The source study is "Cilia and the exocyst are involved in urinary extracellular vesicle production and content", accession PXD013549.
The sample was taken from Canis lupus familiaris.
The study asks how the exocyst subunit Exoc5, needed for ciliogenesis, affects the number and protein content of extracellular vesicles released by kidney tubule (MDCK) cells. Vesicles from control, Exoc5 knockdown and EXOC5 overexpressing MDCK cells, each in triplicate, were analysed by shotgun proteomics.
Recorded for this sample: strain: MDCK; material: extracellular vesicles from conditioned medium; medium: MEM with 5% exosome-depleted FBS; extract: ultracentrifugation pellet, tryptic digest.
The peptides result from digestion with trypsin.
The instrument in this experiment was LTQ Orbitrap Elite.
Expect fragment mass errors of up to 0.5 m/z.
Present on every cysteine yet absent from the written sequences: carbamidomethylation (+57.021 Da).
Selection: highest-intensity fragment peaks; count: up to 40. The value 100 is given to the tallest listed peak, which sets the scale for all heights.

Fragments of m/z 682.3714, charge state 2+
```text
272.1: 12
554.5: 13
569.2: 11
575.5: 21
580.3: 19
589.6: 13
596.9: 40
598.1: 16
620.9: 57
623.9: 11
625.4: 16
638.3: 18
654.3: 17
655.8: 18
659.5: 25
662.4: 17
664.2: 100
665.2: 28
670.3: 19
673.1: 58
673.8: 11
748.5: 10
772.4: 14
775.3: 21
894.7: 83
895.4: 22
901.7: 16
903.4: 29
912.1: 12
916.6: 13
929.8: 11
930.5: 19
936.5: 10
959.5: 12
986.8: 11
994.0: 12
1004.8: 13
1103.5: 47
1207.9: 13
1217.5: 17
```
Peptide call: RFQTEIQTVNK (very strong, 99%)
Molecular formula: C59H98N18O19
Matched intensity: 20%
Backbone bonds with an ion: 5 of 10
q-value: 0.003
Stretches of unproven order: R1-E5, T8-V9
Peak identities: b5 662.4, parent-H2O++ 673.1, b6 775.3, b7 903.4, b9 1103.5, b10 1217.5